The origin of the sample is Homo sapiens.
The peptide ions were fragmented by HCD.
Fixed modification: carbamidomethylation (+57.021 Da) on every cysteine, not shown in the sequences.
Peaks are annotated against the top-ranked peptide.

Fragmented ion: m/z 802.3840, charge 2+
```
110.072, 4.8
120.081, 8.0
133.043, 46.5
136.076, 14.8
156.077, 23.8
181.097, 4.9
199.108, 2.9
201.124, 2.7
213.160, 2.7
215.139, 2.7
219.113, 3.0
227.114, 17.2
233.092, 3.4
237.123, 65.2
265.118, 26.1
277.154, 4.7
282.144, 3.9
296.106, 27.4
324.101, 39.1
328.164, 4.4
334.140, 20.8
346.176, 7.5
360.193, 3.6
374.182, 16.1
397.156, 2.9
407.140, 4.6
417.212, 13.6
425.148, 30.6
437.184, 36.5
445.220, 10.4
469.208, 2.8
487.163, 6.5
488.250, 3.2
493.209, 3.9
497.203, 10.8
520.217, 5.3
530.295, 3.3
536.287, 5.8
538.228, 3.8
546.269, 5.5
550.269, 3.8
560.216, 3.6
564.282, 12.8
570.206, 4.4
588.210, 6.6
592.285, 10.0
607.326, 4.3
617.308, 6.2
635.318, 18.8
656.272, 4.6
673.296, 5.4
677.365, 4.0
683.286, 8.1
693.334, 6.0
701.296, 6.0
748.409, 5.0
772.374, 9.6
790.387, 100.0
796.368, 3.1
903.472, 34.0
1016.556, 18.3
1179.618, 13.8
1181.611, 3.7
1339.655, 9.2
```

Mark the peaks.
156.077 y1, 227.114 y2, 374.182 y3, 445.220 y4, 592.285 y5, 693.334 y6, 790.387 y7, 903.472 y8, 1016.556 y9, 1179.618 y10, 1339.655 y11, 265.118 b2, 425.148 b3, 588.210 b4, 701.296 b5, 772.374 y7-H2O, 407.140 b3-H2O, 570.206 b4-H2O, 683.286 b5-H2O, 796.368 b6-H2O, 237.123 a2, 397.156 a3, 560.216 a4, 673.296 a5, 181.097 PT-H2O internal, 199.108 PT internal, 219.113 FA internal, 277.154 YL internal, 296.106 YC-CO internal, 324.101 YC internal, 328.164 PTF-H2O internal, 346.176 PTF internal, 417.212 PTFA internal, 437.184 CYL internal, 487.163 YCY internal, 550.269 CYLL internal, 564.282 PTFAF internal, 635.318 PTFAFA internal, 110.072 immonium H, 120.081 immonium F, 133.043 immonium C(cam), 136.076 immonium Y

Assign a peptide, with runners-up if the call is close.
1. TYCYLLPTFAFAH [99%]

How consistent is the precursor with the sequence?
Calculation gives m/z 802.3843, hence an error of -0.4 ppm.